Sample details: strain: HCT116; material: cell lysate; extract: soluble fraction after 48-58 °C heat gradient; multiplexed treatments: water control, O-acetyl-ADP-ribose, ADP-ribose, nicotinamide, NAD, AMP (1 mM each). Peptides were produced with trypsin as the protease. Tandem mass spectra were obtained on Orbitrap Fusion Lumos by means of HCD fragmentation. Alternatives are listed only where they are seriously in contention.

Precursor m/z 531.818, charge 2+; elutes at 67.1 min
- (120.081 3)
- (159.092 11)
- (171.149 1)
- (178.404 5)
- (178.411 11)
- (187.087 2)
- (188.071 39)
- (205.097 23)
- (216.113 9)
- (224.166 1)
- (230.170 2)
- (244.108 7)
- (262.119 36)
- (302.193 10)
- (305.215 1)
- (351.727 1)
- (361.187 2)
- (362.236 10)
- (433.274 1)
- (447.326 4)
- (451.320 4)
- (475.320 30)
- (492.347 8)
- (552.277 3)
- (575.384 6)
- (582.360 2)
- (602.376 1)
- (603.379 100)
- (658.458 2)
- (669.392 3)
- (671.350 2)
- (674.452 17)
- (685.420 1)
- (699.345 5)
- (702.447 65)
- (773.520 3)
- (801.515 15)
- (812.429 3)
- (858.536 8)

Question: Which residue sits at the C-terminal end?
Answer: Residue: tryptophan (W).

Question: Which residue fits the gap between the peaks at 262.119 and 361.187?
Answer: gap=99.068; residue=valine (V); residue mass=99.068

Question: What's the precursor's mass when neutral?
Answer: 1061.621 Da, from (m/z − 1.00728) × 2.

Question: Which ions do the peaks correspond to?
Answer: 159.09 imm(W), 187.09 y1-H2O, 205.10 y1, 244.11 y2-H2O, 262.12 y2, 305.22 whole tag, 361.19 y3, 362.24 b1, 447.33 a2, 475.32 b2, 575.38 a3, 603.38 b3, 674.45 a4, 685.42 b4-NH3, 702.45 b4, 773.52 a5, 801.52 b5, 858.54 b6

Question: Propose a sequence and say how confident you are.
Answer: (tmtpro)-GIQVVGW - 0.99

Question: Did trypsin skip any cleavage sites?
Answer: There are none.

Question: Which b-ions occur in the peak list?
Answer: b1, b2, b3, b4, b5 and b6.

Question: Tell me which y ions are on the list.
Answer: y1, y2 and y3.